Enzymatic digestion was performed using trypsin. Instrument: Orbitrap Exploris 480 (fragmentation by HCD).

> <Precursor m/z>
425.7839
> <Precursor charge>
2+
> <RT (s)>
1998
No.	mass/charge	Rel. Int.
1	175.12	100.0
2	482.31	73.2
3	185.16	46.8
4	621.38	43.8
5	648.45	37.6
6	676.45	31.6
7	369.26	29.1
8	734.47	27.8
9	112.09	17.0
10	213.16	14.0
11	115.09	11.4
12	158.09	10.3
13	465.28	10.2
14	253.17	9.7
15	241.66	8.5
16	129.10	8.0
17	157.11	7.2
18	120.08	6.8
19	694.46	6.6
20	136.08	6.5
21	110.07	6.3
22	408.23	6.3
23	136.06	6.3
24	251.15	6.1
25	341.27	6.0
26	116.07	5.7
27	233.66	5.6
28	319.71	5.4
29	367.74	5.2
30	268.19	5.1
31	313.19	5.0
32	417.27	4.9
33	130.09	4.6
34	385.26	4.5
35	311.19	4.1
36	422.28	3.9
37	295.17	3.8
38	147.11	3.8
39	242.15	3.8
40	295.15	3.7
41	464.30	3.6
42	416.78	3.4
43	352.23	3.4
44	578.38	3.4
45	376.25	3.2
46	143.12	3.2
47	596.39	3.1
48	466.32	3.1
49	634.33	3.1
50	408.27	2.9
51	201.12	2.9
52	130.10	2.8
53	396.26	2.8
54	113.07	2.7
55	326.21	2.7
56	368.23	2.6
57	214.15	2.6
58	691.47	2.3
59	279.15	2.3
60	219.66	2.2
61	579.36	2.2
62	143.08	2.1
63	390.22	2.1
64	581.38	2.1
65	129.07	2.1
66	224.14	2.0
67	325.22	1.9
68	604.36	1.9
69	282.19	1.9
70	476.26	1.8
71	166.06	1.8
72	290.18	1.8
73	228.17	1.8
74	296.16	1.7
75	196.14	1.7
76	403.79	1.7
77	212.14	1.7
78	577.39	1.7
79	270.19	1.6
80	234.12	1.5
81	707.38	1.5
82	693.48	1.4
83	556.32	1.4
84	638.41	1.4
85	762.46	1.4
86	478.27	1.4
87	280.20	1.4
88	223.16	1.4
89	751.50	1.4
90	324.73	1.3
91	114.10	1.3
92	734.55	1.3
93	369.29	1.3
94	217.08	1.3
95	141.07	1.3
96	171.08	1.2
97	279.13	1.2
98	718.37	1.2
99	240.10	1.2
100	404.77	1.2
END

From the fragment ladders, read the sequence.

A neutral mass of 849.553 Da follows from the precursor at m/z 425.7839 with charge 2+.

y series, C-terminal residue first, counted from water plus a proton (19.018):
y1 175.12: +156.10 = R
y3 385.26: +210.14 = tentatively L/I + P, order unknown
y4 482.31: +97.05 = P
y5 638.41: +156.10 = R
y6 751.50: +113.09 = L/I
End of the y ladder to MH+: 99.06 = V

Reading from the N-terminal end, the b series starts at a proton (1.007):
b2 213.16: +212.15 = tentatively L/I + V, order unknown
b3 369.26: +156.10 = R
b4 466.32: +97.06 = P
b6 676.45: +210.13 = tentatively L/I + P, order unknown
Remainder from the last b ion to MH+ minus water: 156.10 = R

From these steps alone: VLRP<gap 210.13>R. Read L as L or I.

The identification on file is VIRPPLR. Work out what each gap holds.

210.13: PL, 210.137 by calculation
The whole peptide comes to 849.555 Da, against 849.553 measured.

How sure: confident
Peaks accounted for:
ion	m/z
imm R-NH3	112.09
y1-H2O	157.11
y1-NH3	158.09
y1	175.12
a2	185.16
b2	213.16
b4^2	233.66
y4^2	241.66
y2-H2O	270.19
b5^2	282.19
y5-NH3^2	311.19
y5^2	319.71
a3	341.27
b3-NH3	352.23
y6-NH3^2	367.74
b3	369.26
y6^2	376.25
y3	385.26
parent-H2O^2	416.78
parent-NH3^2	417.27
y4-H2O	464.30
y4-NH3	465.28
b4	466.32
y4	482.31
y5-NH3	621.38
y5	638.41
a6	648.45
b6	676.45
y6-NH3	734.47
y6	751.50